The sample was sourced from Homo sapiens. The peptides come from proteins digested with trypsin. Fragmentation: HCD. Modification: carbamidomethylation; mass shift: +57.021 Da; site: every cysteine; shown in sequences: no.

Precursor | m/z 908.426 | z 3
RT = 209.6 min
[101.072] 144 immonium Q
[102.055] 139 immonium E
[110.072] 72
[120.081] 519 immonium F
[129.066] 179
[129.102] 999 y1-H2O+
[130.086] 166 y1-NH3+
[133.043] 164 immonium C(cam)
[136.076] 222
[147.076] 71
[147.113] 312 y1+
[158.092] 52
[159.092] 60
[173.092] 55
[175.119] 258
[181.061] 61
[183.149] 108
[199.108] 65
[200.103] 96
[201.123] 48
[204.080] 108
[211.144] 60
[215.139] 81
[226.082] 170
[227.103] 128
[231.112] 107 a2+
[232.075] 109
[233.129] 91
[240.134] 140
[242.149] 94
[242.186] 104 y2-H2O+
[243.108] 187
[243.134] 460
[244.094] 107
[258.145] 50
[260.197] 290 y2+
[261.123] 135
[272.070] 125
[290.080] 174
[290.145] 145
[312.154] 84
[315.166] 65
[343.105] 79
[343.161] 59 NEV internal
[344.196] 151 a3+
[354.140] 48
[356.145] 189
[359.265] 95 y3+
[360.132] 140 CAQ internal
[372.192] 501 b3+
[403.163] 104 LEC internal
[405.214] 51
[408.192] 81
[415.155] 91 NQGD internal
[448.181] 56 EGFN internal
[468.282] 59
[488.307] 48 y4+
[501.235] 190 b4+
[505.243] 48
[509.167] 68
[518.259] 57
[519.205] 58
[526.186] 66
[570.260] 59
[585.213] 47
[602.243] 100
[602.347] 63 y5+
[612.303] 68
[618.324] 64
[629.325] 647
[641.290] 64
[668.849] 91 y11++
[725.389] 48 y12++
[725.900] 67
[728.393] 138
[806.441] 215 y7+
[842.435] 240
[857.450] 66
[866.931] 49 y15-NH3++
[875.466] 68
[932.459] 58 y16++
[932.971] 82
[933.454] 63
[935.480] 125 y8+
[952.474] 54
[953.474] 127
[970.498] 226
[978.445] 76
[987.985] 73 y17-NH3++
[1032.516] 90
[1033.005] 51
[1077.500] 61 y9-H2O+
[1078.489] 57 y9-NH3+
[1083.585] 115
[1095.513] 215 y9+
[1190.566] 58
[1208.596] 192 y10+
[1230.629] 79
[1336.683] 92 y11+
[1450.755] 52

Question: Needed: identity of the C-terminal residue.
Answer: K, lysine.

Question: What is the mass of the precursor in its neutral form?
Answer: Subtract 1.00728 from the m/z and multiply the result by 3: 2722.256 Da.

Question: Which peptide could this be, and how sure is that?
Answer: [Gln->pyro-Glu]-QFLECAQNQGDIKLCEGFNEVLK (strong)

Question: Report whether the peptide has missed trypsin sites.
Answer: 1 (after K13).

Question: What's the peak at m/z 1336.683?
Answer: That peak, m/z 1336.683, is y11+: the last 11 residues (KLCEGFNEVLK), charge 1+.